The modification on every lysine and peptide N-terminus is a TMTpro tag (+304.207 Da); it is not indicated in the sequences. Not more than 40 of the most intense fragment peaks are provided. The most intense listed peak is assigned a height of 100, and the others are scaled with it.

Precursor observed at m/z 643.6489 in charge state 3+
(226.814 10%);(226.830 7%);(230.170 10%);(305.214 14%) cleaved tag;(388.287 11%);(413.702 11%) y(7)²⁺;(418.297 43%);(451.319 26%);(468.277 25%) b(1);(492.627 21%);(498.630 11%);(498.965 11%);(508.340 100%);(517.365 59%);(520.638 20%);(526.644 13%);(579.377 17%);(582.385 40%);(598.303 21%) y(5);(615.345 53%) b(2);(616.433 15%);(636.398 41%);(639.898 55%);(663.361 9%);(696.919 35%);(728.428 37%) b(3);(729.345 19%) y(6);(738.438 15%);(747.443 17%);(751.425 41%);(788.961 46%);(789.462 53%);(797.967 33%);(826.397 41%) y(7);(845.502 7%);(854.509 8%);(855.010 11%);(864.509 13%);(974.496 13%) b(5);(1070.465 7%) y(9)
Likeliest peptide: YFIMDEPMGTHQR 99%
PTMs: only the fixed ones
Monoisotopic mass: 1927.9245 Da
From protein: DUF3972 domain-containing protein (Bd3881, Q6MGP3)
Residues: 44-56
Organism: Bdellovibrio bacteriovorus
Residues the ladder does not order: G9-R13
Likely co-fragmented peptide: IVVDKDNTTIIDGAGK/4 at m/z 643.63, with y(1) 451.32, y(2) 508.34, b(2) 517.37, y(3) 579.38, b(3) 616.43, y(4) 636.40, y(5) 751.43, y(6) 864.51

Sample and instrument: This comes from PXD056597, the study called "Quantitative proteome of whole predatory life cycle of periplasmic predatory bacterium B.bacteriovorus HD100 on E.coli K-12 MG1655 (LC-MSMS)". The biological source of the sample is Bdellovibrio bacteriovorus HD100. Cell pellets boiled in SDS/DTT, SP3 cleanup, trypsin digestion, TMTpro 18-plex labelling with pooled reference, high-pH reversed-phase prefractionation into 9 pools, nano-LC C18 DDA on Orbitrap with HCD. Sample conditions: strain: HD100 and K-12 MG1655; material: cell pellet; genotype: wild type; medium: Ca/HEPES buffer. Peptides were produced with trypsin as the protease. Measured on Orbitrap Fusion Lumos.